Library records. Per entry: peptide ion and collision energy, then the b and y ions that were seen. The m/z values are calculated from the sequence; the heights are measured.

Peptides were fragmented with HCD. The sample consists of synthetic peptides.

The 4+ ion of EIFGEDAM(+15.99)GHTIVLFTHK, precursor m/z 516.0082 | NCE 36
147.113 462 y1
243.134 414 b2
284.172 845 y2
323.190 109 y5 2+
385.219 694 y3
532.288 999 y4
548.319 214 y9 2+
576.830 118 y10 2+
645.372 826 y5
650.348 222 y11 2+
685.866 266 y12 2+
743.380 503 y13 2+
744.440 583 y6
807.901 98 y14 2+
836.412 339 y15 2+
857.524 272 y7
958.572 402 y8
1152.652 99 y10

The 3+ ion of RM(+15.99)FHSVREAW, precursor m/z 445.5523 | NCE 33
205.097 155 y1
276.134 27 y2
281.143 157 y4 2+
294.639 150 b4 2+
304.144 60 b2
338.155 62 b5 2+
374.193 8 y6 2+
387.689 12 b6 2+
442.722 74 y7 2+
451.212 139 b3
465.740 22 b7 2+
516.257 77 y8 2+
530.261 81 b8 2+
561.278 239 y4
565.780 86 b9 2+
588.271 47 b4
660.346 308 y5
675.303 10 b5
747.378 999 y6
774.372 9 b6
884.437 49 y7
1031.506 13 y8

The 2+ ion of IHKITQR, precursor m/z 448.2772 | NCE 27
175.119 220 y1
251.150 453 b2
303.178 186 y2
391.735 997 y6 2+
404.225 105 y3
517.309 232 y4
645.404 999 y5

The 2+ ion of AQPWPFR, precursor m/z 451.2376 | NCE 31
175.119 75 y1
200.103 216 b2
297.156 2 b3
303.163 6 y4 2+
322.187 8 y2
351.690 182 y5 2+
419.240 480 y3
580.288 2 b5
605.319 102 y4
702.372 999 y5

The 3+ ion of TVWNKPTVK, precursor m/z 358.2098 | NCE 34
147.113 699 y1
201.123 211 b2
246.181 237 y2
343.713 47 y6 2+
347.229 124 y3
436.753 55 y7 2+
444.282 999 y4
572.377 206 y5
686.420 345 y6
726.393 35 b6
872.499 40 y7

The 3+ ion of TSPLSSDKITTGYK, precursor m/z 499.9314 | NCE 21
147.113 3 y1
189.087 212 b2
285.150 1 y5 2+
286.140 1 b3
310.176 1 y2
341.692 4 y6 2+
367.198 2 y3
399.224 3 b4
405.740 5 y7 2+
463.253 1 y8 2+
465.251 1 b9 2+
468.245 4 y4
486.256 1 b5
506.769 5 y9 2+
550.285 40 y10 2+
569.293 11 y5
606.827 28 y11 2+
655.354 999 y12 2+
682.377 6 y6
698.870 45 y13 2+
810.472 1 y7
816.410 1 b8
1012.531 1 y9
1099.563 6 y10

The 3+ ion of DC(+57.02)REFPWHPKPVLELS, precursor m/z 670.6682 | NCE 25
106.050 75 y1
110.071 48 immonium H
219.134 293 y2
348.177 28 y3
354.642 8 b5 2+
403.169 15 b6 2+
441.768 9 y8 2+
461.261 10 y4
496.208 12 b7 2+
510.298 23 y9 2+
561.209 18 b4
564.738 307 b8 2+
657.382 16 y6
677.311 47 b10 2+
708.277 36 b5
725.398 12 y12 2+
775.372 131 b12 2+
831.914 276 b13 2+
882.529 138 y8
896.435 999 b14 2+
952.977 100 b15 2+
991.409 66 b7
1128.468 42 b8

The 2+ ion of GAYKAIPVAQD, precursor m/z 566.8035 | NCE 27
129.066 26 b2
134.045 47 y1
262.103 437 y2
292.129 24 b3
302.676 5 b6 2+
333.140 255 y3
351.203 483 b7 2+
400.737 104 b8 2+
420.224 59 b4
432.209 21 y4
436.255 209 b9 2+
491.261 251 b5
500.285 16 b10 2+
529.262 732 y5
604.345 999 b6
642.346 34 y6
701.398 45 b7
713.383 4 y7
800.466 718 b8
841.478 15 y8
871.504 511 b9
999.562 5 b10
1004.541 15 y9

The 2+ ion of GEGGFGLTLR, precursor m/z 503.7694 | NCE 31
175.119 78 y1
187.071 324 b2
244.093 70 b3
288.203 38 y2
301.114 34 b4
353.716 44 y6 2+
389.251 200 y3
410.737 3 y8 2+
448.183 12 b5
502.335 110 y4
505.204 3 b6
559.356 719 y5
706.425 236 y6
763.446 174 y7
820.468 999 y8

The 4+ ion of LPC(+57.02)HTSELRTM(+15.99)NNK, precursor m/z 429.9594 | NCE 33
147.113 676 y1
211.144 97 b2
261.156 196 y2
305.144 69 b5 2+
375.199 132 y3
446.737 690 y7 2+
449.554 256 y11 3+
502.898 595 y12 3+
508.234 371 b4
511.258 225 y8 2+
522.234 78 y4
535.249 969 y13 3+
554.774 576 y9 2+
605.298 890 y10 2+
623.282 120 y5
673.828 999 y11 2+
753.843 510 y12 2+
825.356 73 b7
892.467 81 y7
1108.542 164 y9
1209.589 138 y10

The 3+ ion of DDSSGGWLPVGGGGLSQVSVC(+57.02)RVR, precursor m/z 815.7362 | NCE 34
175.119 56 y1
231.061 58 b2
274.187 12 y2
318.093 20 b3
388.713 3 y6 2+
405.125 3 b4
430.288 5 y3
462.147 4 b5
519.168 23 b6
545.793 8 y9 2+
590.319 6 y4
602.335 4 y10 2+
630.846 5 y11 2+
659.356 9 y12 2+
687.867 21 y13 2+
689.388 4 y5
705.247 35 b7
716.378 128 y14 2+
765.912 47 y15 2+
776.420 9 y6
814.438 999 y16 2+
818.332 29 b8
870.981 234 y17 2+
875.488 5 y7
964.020 53 y18 2+
992.531 52 y19 2+
1003.547 5 y8
1021.042 66 y20 2+
1064.558 30 y21 2+
1090.579 5 y9
1108.074 11 y22 2+
1374.727 2 y13
1431.749 4 y14
1627.870 3 y16

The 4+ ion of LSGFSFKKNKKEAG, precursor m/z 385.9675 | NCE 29
147.076 48 y2
178.108 30 y5 3+
201.123 97 b2
258.145 12 b3
276.119 19 y3
299.173 9 b8 3+
323.680 17 y6 2+
379.552 37 y10 3+
387.727 36 y7 2+
404.214 61 y4
428.575 219 y11 3+
447.582 196 y12 3+
448.255 31 b8 2+
451.775 115 y8 2+
476.593 454 y13 3+
489.277 52 b13 3+
525.309 245 y9 2+
532.309 66 y5
568.825 999 y10 2+
569.324 565 b10 2+
642.359 387 y11 2+
646.352 66 y6
670.870 379 y12 2+
774.447 108 y7
902.542 33 y8
1049.610 8 y9

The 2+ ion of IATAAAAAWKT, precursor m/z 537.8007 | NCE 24
120.066 156 y1
185.128 905 b2
248.160 367 y2
286.176 263 b3
357.213 103 b4
359.698 11 y7 2+
395.216 8 y8 2+
428.250 157 b5
434.240 154 y3
445.740 251 y9 2+
478.272 184 b10 2+
499.287 114 b6
505.277 175 y4
570.325 104 b7
576.314 243 y5
641.362 127 b8
647.351 376 y6
718.388 534 y7
789.425 321 y8
827.441 172 b9
890.473 999 y9
961.510 285 y10